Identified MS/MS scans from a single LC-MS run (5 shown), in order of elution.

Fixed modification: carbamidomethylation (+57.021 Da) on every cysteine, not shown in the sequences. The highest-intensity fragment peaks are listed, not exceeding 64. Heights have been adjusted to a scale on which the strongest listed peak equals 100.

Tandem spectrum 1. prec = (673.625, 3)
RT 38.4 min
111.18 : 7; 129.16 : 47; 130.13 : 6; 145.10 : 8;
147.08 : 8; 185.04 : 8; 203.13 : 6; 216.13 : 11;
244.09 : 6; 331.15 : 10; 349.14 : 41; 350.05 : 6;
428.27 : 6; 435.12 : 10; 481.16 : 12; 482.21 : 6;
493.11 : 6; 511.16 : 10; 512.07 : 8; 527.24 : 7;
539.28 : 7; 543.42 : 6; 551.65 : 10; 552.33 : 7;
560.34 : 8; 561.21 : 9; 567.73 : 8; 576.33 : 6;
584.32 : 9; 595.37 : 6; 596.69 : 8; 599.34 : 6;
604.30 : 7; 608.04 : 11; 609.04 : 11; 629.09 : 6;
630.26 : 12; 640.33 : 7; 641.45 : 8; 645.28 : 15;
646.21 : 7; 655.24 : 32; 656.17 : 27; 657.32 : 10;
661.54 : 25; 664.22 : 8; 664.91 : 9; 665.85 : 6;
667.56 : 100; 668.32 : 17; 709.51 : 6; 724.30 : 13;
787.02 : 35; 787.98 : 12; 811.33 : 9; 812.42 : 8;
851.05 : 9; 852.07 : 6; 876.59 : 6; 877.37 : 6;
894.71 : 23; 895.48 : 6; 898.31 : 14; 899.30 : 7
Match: ETSKGVCDKDSSGWSCSK via the M+1 peak
Chance of being right: 99%
Also possible: none
Modifications: only the fixed ones
Interpreted peaks:
111.18 : 7 <?>; 129.16 : 47 <y(1)-H2O>; 130.13 : 6 <?>; 145.10 : 8 <?>;
147.08 : 8 <y(1)>; 185.04 : 8 <?>; 203.13 : 6 <a(2)>; 216.13 : 11 <y(2)-H2O>;
244.09 : 6 <?>; 331.15 : 10 <?>; 349.14 : 41 <?>; 350.05 : 6 <?>;
428.27 : 6 <b(4)-H2O>; 435.12 : 10 <?>; 481.16 : 12 <y(4)>; 482.21 : 6 <?>;
493.11 : 6 <?>; 511.16 : 10 <?>; 512.07 : 8 <?>; 527.24 : 7 <?>;
539.28 : 7 <?>; 543.42 : 6 <?>; 551.65 : 10 <?>; 552.33 : 7 <?>;
560.34 : 8 <?>; 561.21 : 9 <b(10)^2>; 567.73 : 8 <?>; 576.33 : 6 <?>;
584.32 : 9 <b(6)-H2O>; 595.37 : 6 <?>; 596.69 : 8 <y(16)^3>; 599.34 : 6 <?>;
604.30 : 7 <b(11)^2>; 608.04 : 11 <?>; 609.04 : 11 <?>; 629.09 : 6 <?>;
630.26 : 12 <?>; 640.33 : 7 <?>; 641.45 : 8 <?>; 645.28 : 15 <?>;
646.21 : 7 <?>; 655.24 : 32 <?>; 656.17 : 27 <?>; 657.32 : 10 <?>;
661.54 : 25 <?>; 664.22 : 8 <?>; 664.91 : 9 <?>; 665.85 : 6 <?>;
667.56 : 100 <?>; 668.32 : 17 <?>; 709.51 : 6 <?>; 724.30 : 13 <y(6)>;
787.02 : 35 <y(14)^2>; 787.98 : 12 <?>; 811.33 : 9 <y(7)>; 812.42 : 8 <?>;
851.05 : 9 <y(15)^2>; 852.07 : 6 <?>; 876.59 : 6 <?>; 877.37 : 6 <?>;
894.71 : 23 <y(16)^2>; 895.48 : 6 <?>; 898.31 : 14 <y(8)>; 899.30 : 7 <y(8)+i>

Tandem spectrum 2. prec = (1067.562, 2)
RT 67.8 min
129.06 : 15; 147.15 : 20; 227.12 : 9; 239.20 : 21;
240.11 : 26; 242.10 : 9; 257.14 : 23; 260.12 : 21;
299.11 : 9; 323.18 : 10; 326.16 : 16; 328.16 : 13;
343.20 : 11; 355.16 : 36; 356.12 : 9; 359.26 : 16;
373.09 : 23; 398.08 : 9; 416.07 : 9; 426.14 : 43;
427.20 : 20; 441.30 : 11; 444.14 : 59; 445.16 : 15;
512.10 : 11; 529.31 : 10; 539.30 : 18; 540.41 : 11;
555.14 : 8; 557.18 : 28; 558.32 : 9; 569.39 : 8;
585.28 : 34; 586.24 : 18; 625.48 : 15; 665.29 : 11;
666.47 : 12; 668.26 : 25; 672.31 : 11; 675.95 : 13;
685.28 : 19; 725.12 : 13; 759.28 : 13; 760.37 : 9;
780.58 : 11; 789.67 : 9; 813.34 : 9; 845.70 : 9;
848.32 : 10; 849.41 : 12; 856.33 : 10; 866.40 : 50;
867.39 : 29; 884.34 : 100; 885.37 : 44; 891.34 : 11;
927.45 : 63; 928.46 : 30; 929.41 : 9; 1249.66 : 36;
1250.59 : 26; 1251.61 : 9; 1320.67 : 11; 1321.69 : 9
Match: EENAIQKAPGPAPASSPEVLK via the M+1 peak
Chance of being right: 99%
Also possible: none
Modifications: none
Interpreted peaks:
129.06 : 15 <y(1)-H2O>; 147.15 : 20 <y(1)>; 227.12 : 9 <?>; 239.20 : 21 <?>;
240.11 : 26 <?>; 242.10 : 9 <y(2)-H2O>; 257.14 : 23 <?>; 260.12 : 21 <y(2)>;
299.11 : 9 <?>; 323.18 : 10 <?>; 326.16 : 16 <?>; 328.16 : 13 <?>;
343.20 : 11 <?>; 355.16 : 36 <b(3)-H2O>; 356.12 : 9 <?>; 359.26 : 16 <y(3)>;
373.09 : 23 <b(3)>; 398.08 : 9 <?>; 416.07 : 9 <a(4)>; 426.14 : 43 <b(4)-H2O>;
427.20 : 20 <?>; 441.30 : 11 <?>; 444.14 : 59 <b(4)>; 445.16 : 15 <b(4)+i>;
512.10 : 11 <?>; 529.31 : 10 <a(5)>; 539.30 : 18 <b(5)-H2O or y(11)-H2O^2>; 540.41 : 11 <?>;
555.14 : 8 <?>; 557.18 : 28 <b(5)>; 558.32 : 9 <b(5)+i>; 569.39 : 8 <?>;
585.28 : 34 <y(5)>; 586.24 : 18 <?>; 625.48 : 15 <y(13)^2>; 665.29 : 11 <?>;
666.47 : 12 <?>; 668.26 : 25 <b(6)-NH3>; 672.31 : 11 <y(6)>; 675.95 : 13 <?>;
685.28 : 19 <b(6)>; 725.12 : 13 <y(15)^2>; 759.28 : 13 <y(7)>; 760.37 : 9 <?>;
780.58 : 11 <?>; 789.67 : 9 <?>; 813.34 : 9 <b(7)>; 845.70 : 9 <y(17)^2>;
848.32 : 10 <?>; 849.41 : 12 <?>; 856.33 : 10 <a(8)>; 866.40 : 50 <b(8)-H2O>;
867.39 : 29 <?>; 884.34 : 100 <b(8)>; 885.37 : 44 <b(8)+i>; 891.34 : 11 <?>;
927.45 : 63 <y(9)>; 928.46 : 30 <y(9)+i>; 929.41 : 9 <?>; 1249.66 : 36 <y(13)>;
1250.59 : 26 <y(13)+i>; 1251.61 : 9 <?>; 1320.67 : 11 <y(14)>; 1321.69 : 9 <y(14)+i>

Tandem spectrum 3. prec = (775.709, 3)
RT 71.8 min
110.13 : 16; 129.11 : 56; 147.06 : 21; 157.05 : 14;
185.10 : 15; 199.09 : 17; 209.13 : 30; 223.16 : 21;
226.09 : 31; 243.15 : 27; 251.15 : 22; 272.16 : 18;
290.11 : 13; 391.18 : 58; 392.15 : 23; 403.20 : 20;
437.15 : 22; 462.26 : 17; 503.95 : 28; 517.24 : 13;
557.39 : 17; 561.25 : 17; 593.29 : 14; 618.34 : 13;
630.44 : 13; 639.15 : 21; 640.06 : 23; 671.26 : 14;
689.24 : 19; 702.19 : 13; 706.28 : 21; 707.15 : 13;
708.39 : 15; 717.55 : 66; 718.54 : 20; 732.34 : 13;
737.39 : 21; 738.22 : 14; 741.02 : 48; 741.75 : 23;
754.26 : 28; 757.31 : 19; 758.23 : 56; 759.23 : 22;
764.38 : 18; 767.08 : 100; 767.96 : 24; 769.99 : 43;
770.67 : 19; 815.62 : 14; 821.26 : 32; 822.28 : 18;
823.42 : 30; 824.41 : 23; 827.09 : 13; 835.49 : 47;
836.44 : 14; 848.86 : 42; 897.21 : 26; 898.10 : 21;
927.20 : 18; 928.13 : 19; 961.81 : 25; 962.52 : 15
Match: NKCEFLVGVGVDGKDNTVGCR via the M+1 peak
Chance of being right: 99%
Also possible: none
Modifications: only the fixed ones
Interpreted peaks:
110.13 : 16 <?>; 129.11 : 56 <?>; 147.06 : 21 <?>; 157.05 : 14 <y(1)-H2O>;
185.10 : 15 <?>; 199.09 : 17 <?>; 209.13 : 30 <?>; 223.16 : 21 <?>;
226.09 : 31 <b(2)-NH3>; 243.15 : 27 <b(2)>; 251.15 : 22 <?>; 272.16 : 18 <?>;
290.11 : 13 <?>; 391.18 : 58 <?>; 392.15 : 23 <?>; 403.20 : 20 <b(3)>;
437.15 : 22 <?>; 462.26 : 17 <?>; 503.95 : 28 <y(9)^2>; 517.24 : 13 <?>;
557.39 : 17 <?>; 561.25 : 17 <y(10)^2>; 593.29 : 14 <?>; 618.34 : 13 <?>;
630.44 : 13 <?>; 639.15 : 21 <?>; 640.06 : 23 <?>; 671.26 : 14 <?>;
689.24 : 19 <?>; 702.19 : 13 <?>; 706.28 : 21 <y(6)>; 707.15 : 13 <?>;
708.39 : 15 <?>; 717.55 : 66 <y(14)^2>; 718.54 : 20 <?>; 732.34 : 13 <?>;
737.39 : 21 <?>; 738.22 : 14 <?>; 741.02 : 48 <?>; 741.75 : 23 <?>;
754.26 : 28 <?>; 757.31 : 19 <?>; 758.23 : 56 <?>; 759.23 : 22 <?>;
764.38 : 18 <?>; 767.08 : 100 <y(15)^2>; 767.96 : 24 <?>; 769.99 : 43 <?>;
770.67 : 19 <?>; 815.62 : 14 <?>; 821.26 : 32 <y(7)>; 822.28 : 18 <y(7)+i>;
823.42 : 30 <y(16)^2>; 824.41 : 23 <?>; 827.09 : 13 <?>; 835.49 : 47 <?>;
836.44 : 14 <?>; 848.86 : 42 <?>; 897.21 : 26 <y(17)^2>; 898.10 : 21 <?>;
927.20 : 18 <?>; 928.13 : 19 <?>; 961.81 : 25 <y(18)^2>; 962.52 : 15 <?>

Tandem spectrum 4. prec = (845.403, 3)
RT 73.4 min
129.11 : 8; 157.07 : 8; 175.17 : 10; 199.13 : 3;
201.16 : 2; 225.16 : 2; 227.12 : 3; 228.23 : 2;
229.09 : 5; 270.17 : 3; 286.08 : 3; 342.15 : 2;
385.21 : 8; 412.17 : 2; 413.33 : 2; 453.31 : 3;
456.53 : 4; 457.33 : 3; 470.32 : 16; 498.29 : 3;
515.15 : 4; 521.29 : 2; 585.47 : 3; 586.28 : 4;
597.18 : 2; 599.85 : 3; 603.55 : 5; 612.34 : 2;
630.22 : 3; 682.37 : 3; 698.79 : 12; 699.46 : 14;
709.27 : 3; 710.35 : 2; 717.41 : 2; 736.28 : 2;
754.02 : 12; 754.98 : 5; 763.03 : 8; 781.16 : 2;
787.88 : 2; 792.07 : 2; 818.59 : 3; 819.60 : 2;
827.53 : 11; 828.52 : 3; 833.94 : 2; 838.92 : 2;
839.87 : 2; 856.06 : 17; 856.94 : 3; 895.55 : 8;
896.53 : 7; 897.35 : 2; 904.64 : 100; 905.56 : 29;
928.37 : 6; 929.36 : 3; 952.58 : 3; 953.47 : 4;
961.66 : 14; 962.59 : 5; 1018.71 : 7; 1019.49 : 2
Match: GVLDLNNPGEQPEEESPGRPQDR via the M+1 peak
Chance of being right: 99%
Also possible: none
Modifications: none
Interpreted peaks:
129.11 : 8 <a(2)>; 157.07 : 8 <?>; 175.17 : 10 <y(1)>; 199.13 : 3 <?>;
201.16 : 2 <?>; 225.16 : 2 <?>; 227.12 : 3 <?>; 228.23 : 2 <?>;
229.09 : 5 <?>; 270.17 : 3 <b(3)>; 286.08 : 3 <?>; 342.15 : 2 <?>;
385.21 : 8 <b(4)>; 412.17 : 2 <?>; 413.33 : 2 <?>; 453.31 : 3 <?>;
456.53 : 4 <?>; 457.33 : 3 <?>; 470.32 : 16 <a(5)>; 498.29 : 3 <?>;
515.15 : 4 <y(4)>; 521.29 : 2 <?>; 585.47 : 3 <?>; 586.28 : 4 <?>;
597.18 : 2 <?>; 599.85 : 3 <?>; 603.55 : 5 <?>; 612.34 : 2 <b(6)>;
630.22 : 3 <?>; 682.37 : 3 <?>; 698.79 : 12 <y(12)^2>; 699.46 : 14 <?>;
709.27 : 3 <?>; 710.35 : 2 <?>; 717.41 : 2 <?>; 736.28 : 2 <?>;
754.02 : 12 <y(13)-H2O^2>; 754.98 : 5 <?>; 763.03 : 8 <y(13)^2>; 781.16 : 2 <?>;
787.88 : 2 <?>; 792.07 : 2 <?>; 818.59 : 3 <?>; 819.60 : 2 <?>;
827.53 : 11 <y(14)^2>; 828.52 : 3 <?>; 833.94 : 2 <?>; 838.92 : 2 <?>;
839.87 : 2 <?>; 856.06 : 17 <y(15)^2>; 856.94 : 3 <?>; 895.55 : 8 <?>;
896.53 : 7 <?>; 897.35 : 2 <?>; 904.64 : 100 <y(16)^2>; 905.56 : 29 <?>;
928.37 : 6 <?>; 929.36 : 3 <?>; 952.58 : 3 <?>; 953.47 : 4 <?>;
961.66 : 14 <y(17)^2>; 962.59 : 5 <?>; 1018.71 : 7 <?>; 1019.49 : 2 <?>

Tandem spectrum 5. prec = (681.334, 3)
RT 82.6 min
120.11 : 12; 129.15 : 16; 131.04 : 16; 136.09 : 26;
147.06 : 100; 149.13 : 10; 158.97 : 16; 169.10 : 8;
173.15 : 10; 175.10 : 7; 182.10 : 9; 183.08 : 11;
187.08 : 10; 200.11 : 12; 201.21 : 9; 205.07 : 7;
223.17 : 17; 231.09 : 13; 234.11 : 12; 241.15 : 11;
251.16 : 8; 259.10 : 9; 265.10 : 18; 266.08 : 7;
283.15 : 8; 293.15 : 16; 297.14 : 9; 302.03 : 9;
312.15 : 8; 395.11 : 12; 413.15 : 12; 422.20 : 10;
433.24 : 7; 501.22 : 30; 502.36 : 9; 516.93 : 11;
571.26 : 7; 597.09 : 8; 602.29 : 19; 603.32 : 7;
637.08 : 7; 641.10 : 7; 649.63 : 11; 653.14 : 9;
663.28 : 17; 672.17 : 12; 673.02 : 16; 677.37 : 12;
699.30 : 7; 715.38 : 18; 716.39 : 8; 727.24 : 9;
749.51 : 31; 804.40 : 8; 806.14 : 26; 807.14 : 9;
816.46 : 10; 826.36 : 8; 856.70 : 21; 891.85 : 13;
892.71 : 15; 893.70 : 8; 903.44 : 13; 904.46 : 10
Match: EEATLGSHGEEWLTPAVSK via the M+1 peak
Chance of being right: 99%
Also possible: none
Modifications: none
Interpreted peaks:
120.11 : 12 <?>; 129.15 : 16 <y(1)-H2O>; 131.04 : 16 <?>; 136.09 : 26 <?>;
147.06 : 100 <y(1)>; 149.13 : 10 <?>; 158.97 : 16 <W immonium>; 169.10 : 8 <?>;
173.15 : 10 <?>; 175.10 : 7 <?>; 182.10 : 9 <?>; 183.08 : 11 <?>;
187.08 : 10 <?>; 200.11 : 12 <?>; 201.21 : 9 <?>; 205.07 : 7 <?>;
223.17 : 17 <?>; 231.09 : 13 <a(2)>; 234.11 : 12 <y(2)>; 241.15 : 11 <?>;
251.16 : 8 <y(5)^2>; 259.10 : 9 <b(2)>; 265.10 : 18 <?>; 266.08 : 7 <?>;
283.15 : 8 <?>; 293.15 : 16 <?>; 297.14 : 9 <?>; 302.03 : 9 <a(3) or y(6)^2>;
312.15 : 8 <b(3)-H2O>; 395.11 : 12 <?>; 413.15 : 12 <b(4)-H2O or b(8)^2>; 422.20 : 10 <?>;
433.24 : 7 <?>; 501.22 : 30 <y(5)>; 502.36 : 9 <y(5)+i>; 516.93 : 11 <?>;
571.26 : 7 <?>; 597.09 : 8 <?>; 602.29 : 19 <y(6)>; 603.32 : 7 <y(6)+i>;
637.08 : 7 <?>; 641.10 : 7 <?>; 649.63 : 11 <?>; 653.14 : 9 <?>;
663.28 : 17 <?>; 672.17 : 12 <?>; 673.02 : 16 <?>; 677.37 : 12 <y(12)^2>;
699.30 : 7 <?>; 715.38 : 18 <y(7)>; 716.39 : 8 <y(7)+i>; 727.24 : 9 <?>;
749.51 : 31 <y(14)^2>; 804.40 : 8 <?>; 806.14 : 26 <y(15)^2>; 807.14 : 9 <?>;
816.46 : 10 <?>; 826.36 : 8 <?>; 856.70 : 21 <y(16)^2>; 891.85 : 13 <y(17)^2>;
892.71 : 15 <?>; 893.70 : 8 <?>; 903.44 : 13 <?>; 904.46 : 10 <?>

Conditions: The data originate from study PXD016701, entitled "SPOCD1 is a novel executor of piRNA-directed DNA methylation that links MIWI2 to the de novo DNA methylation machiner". organism=Mus musculus. The sample: material: foetal testis; time: embryonic day 16.5; genotype: Spocd1 HA-tagged (Spocd1HA/+); treatment: benzonase; extract: anti-HA immunoprecipitation. The proteins were cleaved with trypsin. Instrument: Orbitrap Fusion Lumos, HCD. The fragment scans are low resolution (about ±0.5 m/z).